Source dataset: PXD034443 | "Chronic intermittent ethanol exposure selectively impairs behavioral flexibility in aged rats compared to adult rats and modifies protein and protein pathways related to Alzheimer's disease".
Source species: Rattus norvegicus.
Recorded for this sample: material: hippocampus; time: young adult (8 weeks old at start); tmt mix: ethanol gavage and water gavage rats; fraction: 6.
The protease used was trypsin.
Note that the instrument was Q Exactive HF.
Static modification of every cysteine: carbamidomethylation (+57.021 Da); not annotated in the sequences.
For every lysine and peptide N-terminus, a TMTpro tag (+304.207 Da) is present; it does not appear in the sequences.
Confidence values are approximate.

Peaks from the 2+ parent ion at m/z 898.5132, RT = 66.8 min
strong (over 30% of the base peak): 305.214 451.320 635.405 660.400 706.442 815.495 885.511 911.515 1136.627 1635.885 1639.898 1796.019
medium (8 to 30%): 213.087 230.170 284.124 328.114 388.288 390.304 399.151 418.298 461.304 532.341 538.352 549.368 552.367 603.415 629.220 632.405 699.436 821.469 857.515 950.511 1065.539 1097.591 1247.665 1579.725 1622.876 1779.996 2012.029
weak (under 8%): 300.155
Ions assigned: 451.32 -> y1 +K; 552.37 -> y2 +T; 699.44 -> y3 +F; 911.52 -> y5 +PD; 1136.63 -> y7 +PQ; 418.30 -> b1 +L; 532.34 -> b2 +N; 660.40 -> b3 +Q; 885.51 -> b5 +PQ; 1097.59 -> b7 +PD; 1247.67 -> y8-NH3; 390.30 -> a1; 632.41 -> a3; 857.52 -> a5; 1796.02 -> p; 213.09 -> internal-PD; 305.21 -> intact tag
Match: LNQPQPDFTK - 99%
Chemical formula: C69[13C]14H132N16[15N]4O23
Error: -0.4 ppm
Intensity explained: 53%
Bond coverage: 7 of 9
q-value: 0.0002
Measured neutral mass: 1795.012 Da